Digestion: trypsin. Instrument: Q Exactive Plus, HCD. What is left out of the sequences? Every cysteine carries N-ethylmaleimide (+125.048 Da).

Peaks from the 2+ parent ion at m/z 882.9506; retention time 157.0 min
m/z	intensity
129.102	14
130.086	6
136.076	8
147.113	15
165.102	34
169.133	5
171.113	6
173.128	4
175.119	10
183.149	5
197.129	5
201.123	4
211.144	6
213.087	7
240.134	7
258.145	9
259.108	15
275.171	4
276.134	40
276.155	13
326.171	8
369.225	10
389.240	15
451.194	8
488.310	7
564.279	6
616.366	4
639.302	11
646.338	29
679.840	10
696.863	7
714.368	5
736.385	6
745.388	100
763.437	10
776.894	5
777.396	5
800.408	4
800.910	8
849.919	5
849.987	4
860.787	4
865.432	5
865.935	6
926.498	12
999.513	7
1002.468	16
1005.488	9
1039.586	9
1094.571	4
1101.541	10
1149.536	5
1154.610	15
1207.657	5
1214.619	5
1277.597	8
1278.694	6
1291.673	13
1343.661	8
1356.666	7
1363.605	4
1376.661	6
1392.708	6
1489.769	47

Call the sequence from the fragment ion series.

The precursor at m/z 882.9506 with charge 2+ has a neutral mass of 1763.887 Da.

y series from the C-terminal end, starting value H2O + H+ (19.018):
y1 147.113: +128.095 = K
y2 276.155: +129.042 = E
y3 389.240: +113.085 = L/I
y4 488.310: +99.070 = V
y5 616.366: +128.056 = Q
y6 763.437: +147.071 = F
y7 926.498: +163.061 = Y
y8 1039.586: +113.088 = L/I
y9 1154.610: +115.024 = D
y10 1291.673: +137.063 = H
y11 1392.708: +101.035 = T
Step from the last y ion to MH+: 372.19 = a stretch of undetermined residues

b ladder, starting at 1.007 for a proton, read from the N-terminus:
b2 276.134: +275.127 = perhaps F + Q, or K + M(+15.99) (order unknown)
b? 1002.468: +726.334 = a stretch of undetermined residues
b? 1149.536: +147.068 = F
b? 1277.597: +128.061 = Q
b? 1376.661: +99.064 = V
The whole peptide (MH+ - H2O) lies 370.22 above the last b ion, matching a stretch of undetermined residues

Joining the ladders at b 276.134 and y 1392.708: 97.06 = P

Combined: [gap 275.127]PTHDLYFQVLEK. These steps give only the mass of each gap. Mass does not tell L from I, so L stands for either.

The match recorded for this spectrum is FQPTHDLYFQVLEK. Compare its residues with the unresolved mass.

The gap of 275.127 is FQ, calculated 275.127.
The peptide's calculated mass is 1763.888 Da.

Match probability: 99%
Peak annotations: 129.102 is y1-H2O, 130.086 is y1-NH3, 136.076 is Imm-Y, 147.113 is y1, 258.145 is y2-H2O, 259.108 is b2-NH3, 276.134 is b2, 276.155 is y2, 389.240 is y3, 451.194 is int(PTHD), 488.310 is y4, 564.279 is int(PTHDL), 616.366 is y5, 639.302 is b10^2, 646.338 is y10^2, 696.863 is y11^2, 763.437 is y6, 800.408 is y13-H2O^2, 800.910 is y13-NH3^2, 926.498 is y7, 1002.468 is b8, 1039.586 is y8, 1149.536 is b9, 1154.610 is y9, 1277.597 is b10, 1291.673 is y10, 1376.661 is b11, 1392.708 is y11